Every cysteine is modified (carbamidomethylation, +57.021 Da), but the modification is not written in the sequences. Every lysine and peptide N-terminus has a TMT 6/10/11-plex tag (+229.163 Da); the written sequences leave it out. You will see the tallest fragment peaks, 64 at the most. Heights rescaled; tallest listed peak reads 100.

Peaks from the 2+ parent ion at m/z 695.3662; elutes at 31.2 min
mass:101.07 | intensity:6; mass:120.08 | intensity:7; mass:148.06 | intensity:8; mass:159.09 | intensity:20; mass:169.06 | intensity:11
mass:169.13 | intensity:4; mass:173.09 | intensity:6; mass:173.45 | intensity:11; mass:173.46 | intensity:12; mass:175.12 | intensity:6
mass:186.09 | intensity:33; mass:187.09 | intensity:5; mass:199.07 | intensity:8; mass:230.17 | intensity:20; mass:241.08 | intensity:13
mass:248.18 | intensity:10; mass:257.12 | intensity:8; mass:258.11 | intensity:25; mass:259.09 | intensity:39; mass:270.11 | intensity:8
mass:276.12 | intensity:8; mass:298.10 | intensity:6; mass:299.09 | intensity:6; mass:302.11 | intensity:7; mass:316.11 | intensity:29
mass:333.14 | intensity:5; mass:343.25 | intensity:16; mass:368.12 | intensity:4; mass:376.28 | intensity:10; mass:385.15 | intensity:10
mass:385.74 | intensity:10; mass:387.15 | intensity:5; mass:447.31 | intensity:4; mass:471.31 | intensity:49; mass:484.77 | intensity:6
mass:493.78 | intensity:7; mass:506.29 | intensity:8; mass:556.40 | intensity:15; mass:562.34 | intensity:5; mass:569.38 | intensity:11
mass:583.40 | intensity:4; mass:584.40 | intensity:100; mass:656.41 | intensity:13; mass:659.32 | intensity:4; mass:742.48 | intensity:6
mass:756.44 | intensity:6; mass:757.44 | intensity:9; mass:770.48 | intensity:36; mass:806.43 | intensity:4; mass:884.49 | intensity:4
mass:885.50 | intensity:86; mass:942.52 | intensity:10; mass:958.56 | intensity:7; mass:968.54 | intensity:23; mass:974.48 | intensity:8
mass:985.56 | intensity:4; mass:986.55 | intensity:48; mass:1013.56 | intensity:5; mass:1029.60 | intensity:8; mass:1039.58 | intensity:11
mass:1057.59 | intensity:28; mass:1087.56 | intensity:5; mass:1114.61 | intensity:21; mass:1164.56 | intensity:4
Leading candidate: LQIWDTAGQE
Reliability: moderate
Not ruled out: LQLWDTAGQE - very weak
Precursor neutral mass: 1388.718 Da
Annotated peaks (first sequence): y1 +E at 148.06; y2 +Q at 276.12; y3 +G at 333.14; b1 +L at 343.25; b2 +Q at 471.31; b3 +I at 584.40; b4 +W at 770.48; b5 +D at 885.50; b6 +T at 986.55; b7 +A at 1057.59; b8 +G at 1114.61; y2-H2O at 258.11; y2-NH3 at 259.09; y3-NH3 at 316.11; y4-NH3 at 387.15; b6-H2O at 968.54; b7-H2O at 1039.58; a3 at 556.40; a4 at 742.48; a6 at 958.56; a7 at 1029.60; int. TA at 173.09; int. GQ at 186.09; int. AGQ at 257.12; int. WD at 302.11; Q immonium at 101.07; W immonium at 159.09; whole tag at 230.17

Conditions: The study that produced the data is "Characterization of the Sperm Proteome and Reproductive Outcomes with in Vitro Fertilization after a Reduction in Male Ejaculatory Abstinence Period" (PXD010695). Species of origin: Homo sapiens. Conditions of this sample: material: sperm from semen; clinical group: normal. Enzyme used for proteolysis: trypsin. Spectra were acquired by HCD fragmentation; the instrument was Orbitrap Fusion.